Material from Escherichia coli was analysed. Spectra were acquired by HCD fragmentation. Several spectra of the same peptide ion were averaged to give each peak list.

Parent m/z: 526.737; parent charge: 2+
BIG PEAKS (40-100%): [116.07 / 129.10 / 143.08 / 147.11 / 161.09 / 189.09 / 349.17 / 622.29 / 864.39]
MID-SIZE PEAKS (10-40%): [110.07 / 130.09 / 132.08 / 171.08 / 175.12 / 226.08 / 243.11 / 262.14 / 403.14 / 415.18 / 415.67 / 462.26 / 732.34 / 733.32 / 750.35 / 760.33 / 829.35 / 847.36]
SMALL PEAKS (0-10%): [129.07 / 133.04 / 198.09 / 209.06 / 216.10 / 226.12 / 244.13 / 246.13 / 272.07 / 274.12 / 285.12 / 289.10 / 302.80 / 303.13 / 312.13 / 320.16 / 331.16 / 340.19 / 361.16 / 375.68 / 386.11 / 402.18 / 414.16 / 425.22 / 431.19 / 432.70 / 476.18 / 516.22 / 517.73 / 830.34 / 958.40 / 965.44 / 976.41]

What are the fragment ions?
* 147.11 = y1 +K
* 262.14 = y2 +D
* 349.17 = y3 +S
* 462.26 = y4 +L
* 622.29 = y5 +C[+57.0215]
* 750.35 = y6 +Q
* 375.68 = y6++
* 864.39 = y7 +N
* 432.70 = y7++
* 965.44 = y8 +T
* 189.09 = b2 +ST
* 303.13 = b3 +N
* 431.19 = b4 +Q
* 129.10 = y1-H2O
* 130.09 = y1-NH3
* 244.13 = y2-H2O
* 331.16 = y3-H2O
* 732.34 = y6-H2O
* 733.32 = y6-NH3
* 847.36 = y7-NH3
* 171.08 = b2-H2O
* 285.12 = b3-H2O
* 414.16 = b4-NH3
* 161.09 = a2
* 517.73 = parent-H2O++
* 198.09 = internal TN-H2O
* 216.10 = internal TN
* 243.11 = internal NQ
* 246.13 = internal C[+57.0215]L-CO
* 274.12 = internal C[+57.0215]L
* 289.10 = internal QC[+57.0215]
* 361.16 = internal C[+57.0215]LS
* 402.18 = internal QC[+57.0215]L
* 403.14 = internal NQC[+57.0215]
* 476.18 = internal C[+57.0215]LSD
* 516.22 = internal NQC[+57.0215]L
* 133.04 = imm. C(cam)

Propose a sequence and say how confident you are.
STNQC[+57.0215]LSDK (confidence 0.99)

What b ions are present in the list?
b2, b3 and b4.

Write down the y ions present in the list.
y1, y2, y3, y4, y5, y6, y7 and y8.

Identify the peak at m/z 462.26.
The m/z 462.26 peak is y4, meaning the last 4 residues (LSDK), charge 1+.

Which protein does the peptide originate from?
Lipopolysaccharide core heptose(II)-phosphate phosphatase (ais, P45565), residues 68 to 76.